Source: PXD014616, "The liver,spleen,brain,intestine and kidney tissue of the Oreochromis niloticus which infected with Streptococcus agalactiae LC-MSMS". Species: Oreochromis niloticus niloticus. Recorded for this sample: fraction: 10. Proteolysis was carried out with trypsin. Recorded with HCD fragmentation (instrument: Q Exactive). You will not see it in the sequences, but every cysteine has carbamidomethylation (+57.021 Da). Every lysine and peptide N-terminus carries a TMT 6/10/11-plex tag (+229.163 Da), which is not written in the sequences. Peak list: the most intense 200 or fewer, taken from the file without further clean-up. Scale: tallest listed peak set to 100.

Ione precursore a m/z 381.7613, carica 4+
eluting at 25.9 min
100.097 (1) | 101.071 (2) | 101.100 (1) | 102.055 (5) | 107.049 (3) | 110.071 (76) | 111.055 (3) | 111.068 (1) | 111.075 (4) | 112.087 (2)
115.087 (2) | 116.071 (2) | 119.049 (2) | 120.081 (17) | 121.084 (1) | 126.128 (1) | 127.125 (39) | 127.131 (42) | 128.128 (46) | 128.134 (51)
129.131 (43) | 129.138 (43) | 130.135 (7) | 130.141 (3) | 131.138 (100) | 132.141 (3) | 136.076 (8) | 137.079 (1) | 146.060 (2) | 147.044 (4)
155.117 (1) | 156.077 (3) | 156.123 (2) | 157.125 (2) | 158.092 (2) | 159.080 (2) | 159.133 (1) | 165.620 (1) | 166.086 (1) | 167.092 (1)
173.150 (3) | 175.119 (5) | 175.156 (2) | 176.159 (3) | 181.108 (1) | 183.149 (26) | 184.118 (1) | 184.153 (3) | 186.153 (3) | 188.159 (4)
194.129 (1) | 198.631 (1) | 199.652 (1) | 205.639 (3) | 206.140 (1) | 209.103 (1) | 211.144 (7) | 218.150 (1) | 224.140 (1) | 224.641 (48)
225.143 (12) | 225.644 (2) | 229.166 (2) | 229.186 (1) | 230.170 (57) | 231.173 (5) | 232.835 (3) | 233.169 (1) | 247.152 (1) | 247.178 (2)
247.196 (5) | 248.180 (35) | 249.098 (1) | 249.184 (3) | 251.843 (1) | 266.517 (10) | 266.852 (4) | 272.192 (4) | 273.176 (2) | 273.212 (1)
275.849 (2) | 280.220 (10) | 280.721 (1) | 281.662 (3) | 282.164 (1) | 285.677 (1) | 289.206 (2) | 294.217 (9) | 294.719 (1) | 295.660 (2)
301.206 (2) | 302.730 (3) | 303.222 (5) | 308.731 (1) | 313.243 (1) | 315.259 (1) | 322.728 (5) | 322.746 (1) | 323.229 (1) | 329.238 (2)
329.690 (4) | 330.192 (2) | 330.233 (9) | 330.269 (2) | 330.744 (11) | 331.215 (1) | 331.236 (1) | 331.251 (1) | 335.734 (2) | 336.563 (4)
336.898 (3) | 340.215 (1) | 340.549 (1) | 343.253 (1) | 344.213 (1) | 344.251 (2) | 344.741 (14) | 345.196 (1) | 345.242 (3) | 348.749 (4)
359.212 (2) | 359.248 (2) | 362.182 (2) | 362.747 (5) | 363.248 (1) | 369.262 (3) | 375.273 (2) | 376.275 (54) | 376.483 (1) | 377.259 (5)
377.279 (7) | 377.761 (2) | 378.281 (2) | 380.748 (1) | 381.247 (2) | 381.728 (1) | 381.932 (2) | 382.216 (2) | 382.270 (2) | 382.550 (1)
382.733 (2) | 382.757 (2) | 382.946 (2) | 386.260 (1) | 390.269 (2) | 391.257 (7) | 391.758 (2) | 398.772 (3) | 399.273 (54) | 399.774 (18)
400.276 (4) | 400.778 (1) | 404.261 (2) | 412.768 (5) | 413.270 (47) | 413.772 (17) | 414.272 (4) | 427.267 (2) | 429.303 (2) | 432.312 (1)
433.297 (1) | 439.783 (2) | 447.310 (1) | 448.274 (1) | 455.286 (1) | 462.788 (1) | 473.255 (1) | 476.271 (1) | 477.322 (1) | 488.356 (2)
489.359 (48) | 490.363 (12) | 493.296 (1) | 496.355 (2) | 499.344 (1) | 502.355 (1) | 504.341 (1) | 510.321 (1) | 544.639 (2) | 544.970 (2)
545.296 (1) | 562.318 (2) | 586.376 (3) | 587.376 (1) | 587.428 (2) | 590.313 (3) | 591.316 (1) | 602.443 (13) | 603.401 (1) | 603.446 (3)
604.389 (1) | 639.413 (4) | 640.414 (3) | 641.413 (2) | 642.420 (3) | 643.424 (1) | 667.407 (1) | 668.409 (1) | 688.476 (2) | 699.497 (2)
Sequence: KTHPLLK (95%)
Formula: C63[13C]12H129N14[15N]3O15 | Share of listed intensity explained: 58% | Bond coverage: 6 of 6 | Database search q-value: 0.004 | Precursor neutral mass: 1523.016 Da | Order taken from the database: none
Peak labels: 131.138 [reporter ion] | 110.071 [immonium H] | 230.170 [whole tag] | 376.275 [y1] | 128.134 [reporter ion] | 489.359 [y2] | 413.270 [b3 2+] | 128.128 [reporter ion] | 129.138 [reporter ion] | 129.131 [reporter ion] | 127.131 [reporter ion] | 127.125 [reporter ion] | 413.772 [b3 2+ isotope] | 344.741 [b2 2+] | 602.443 [y3] | 490.363 [y2 isotope] | 294.217 [b1 2+] | 130.135 [reporter ion] | 377.279 [y1 isotope] | 377.259 [prec-H2O 4+] | 231.173 [whole tag isotope] | 111.075 [immonium H isotope] | 414.272 [b3 2+ 2nd isotope] | 603.446 [y3 isotope] | 132.141 [reporter ion isotope] | 345.242 [b2 2+ isotope] | 130.141 [reporter ion] | 335.734 [b2-H2O 2+] | 587.428 [b1] | 699.497 [y4] | 275.849 [b3 3+] | 688.476 [b2] | 404.261 [b3-H2O 2+] | 359.248 [y1-NH3] | 378.281 [y1 2nd isotope] | 294.719 [b1 2+ isotope] | 126.128 [reporter ion]